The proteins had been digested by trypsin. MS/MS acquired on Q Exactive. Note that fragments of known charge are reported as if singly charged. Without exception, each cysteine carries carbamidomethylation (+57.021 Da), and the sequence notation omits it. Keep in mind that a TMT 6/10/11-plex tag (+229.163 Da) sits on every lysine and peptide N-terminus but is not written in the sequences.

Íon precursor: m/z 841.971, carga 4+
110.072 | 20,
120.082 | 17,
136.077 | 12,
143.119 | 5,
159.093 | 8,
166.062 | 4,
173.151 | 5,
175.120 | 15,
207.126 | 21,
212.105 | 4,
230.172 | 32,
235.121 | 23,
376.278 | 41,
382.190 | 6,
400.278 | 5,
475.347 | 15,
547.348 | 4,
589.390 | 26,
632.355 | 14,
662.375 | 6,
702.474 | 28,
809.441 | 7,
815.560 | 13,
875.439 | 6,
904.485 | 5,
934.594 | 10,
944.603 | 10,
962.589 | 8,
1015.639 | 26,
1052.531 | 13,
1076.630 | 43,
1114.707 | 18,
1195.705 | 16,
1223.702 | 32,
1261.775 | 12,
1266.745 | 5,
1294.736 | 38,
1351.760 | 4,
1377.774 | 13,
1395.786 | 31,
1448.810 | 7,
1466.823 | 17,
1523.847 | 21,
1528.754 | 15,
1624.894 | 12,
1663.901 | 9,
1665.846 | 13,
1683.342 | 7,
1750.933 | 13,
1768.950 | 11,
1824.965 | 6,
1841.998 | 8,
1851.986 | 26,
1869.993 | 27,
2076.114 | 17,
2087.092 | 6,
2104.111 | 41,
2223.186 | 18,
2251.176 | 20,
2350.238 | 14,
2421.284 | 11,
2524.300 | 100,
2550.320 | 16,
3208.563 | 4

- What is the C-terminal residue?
  The residue is lysine (K).

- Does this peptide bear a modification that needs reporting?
  Negative.

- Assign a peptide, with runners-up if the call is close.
  KGNGFNFATAGTGSTPHFVAEILNVK [99%]

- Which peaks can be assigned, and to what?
  * 110.07 = imm(H)
* 120.08 = imm(F)
* 207.13 = PH-CO internal
* 230.17 = tag ion
* 235.12 = PH internal
* 376.28 = y(1)
* 382.19 = PHF internal
* 475.35 = y(2)
* 589.39 = y(3)
* 702.47 = y(4)
* 815.56 = y(5)
* 934.59 = a(5)
* 944.60 = y(6)
* 962.59 = b(5)
* 1015.64 = y(7)
* 1076.63 = b(6)
* 1114.71 = y(8)
* 1195.71 = a(7)
* 1223.70 = b(7)
* 1261.78 = y(9)
* 1266.75 = a(8)
* 1294.74 = b(8)
* 1377.77 = b(9)-H2O
* 1395.79 = b(9)
* 1448.81 = b(10)-H2O
* 1466.82 = b(10)
* 1523.85 = b(11)
* 1624.89 = b(12)
* 1663.90 = b(13)-H2O
* 1750.93 = b(14)-H2O
* 1768.95 = b(14)
* 1842.00 = a(15)
* 1851.99 = b(15)-H2O
* 1869.99 = b(15)
* 2076.11 = a(17)
* 2087.09 = b(17)-NH3
* 2104.11 = b(17)
* 2223.19 = a(18)
* 2251.18 = b(18)
* 2350.24 = b(19)
* 2421.28 = b(20)
* 2550.32 = b(21)

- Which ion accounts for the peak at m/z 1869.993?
  m/z 1869.993 represents b(15), namely the first 15 residues (KGNGFNFATAGTGST), charge 1+.